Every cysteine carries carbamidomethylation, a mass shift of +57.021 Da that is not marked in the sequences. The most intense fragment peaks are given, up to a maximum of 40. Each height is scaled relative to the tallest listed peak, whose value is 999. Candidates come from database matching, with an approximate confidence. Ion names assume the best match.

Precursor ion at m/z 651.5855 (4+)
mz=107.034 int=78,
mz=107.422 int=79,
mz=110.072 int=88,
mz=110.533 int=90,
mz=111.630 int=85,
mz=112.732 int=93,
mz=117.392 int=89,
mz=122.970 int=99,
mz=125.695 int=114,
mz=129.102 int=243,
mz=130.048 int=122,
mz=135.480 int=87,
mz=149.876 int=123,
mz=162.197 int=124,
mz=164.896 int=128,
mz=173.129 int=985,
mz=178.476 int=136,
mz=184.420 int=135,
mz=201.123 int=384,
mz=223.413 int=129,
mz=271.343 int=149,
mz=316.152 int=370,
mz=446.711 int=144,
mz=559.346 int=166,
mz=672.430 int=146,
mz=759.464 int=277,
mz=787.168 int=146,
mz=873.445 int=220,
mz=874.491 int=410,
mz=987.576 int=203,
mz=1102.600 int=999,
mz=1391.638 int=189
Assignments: no ion series assigned
Best match: no peptide assigned
Precursor neutral mass: 2602.313 Da

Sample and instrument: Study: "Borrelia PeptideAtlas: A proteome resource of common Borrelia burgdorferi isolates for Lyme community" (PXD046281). Species sampled: Borreliella burgdorferi. Experimental condition: run type: fraction series; strain: B31-5A4; extract: total proteome, high pH reversed-phase fractionation; fraction: fraction 2.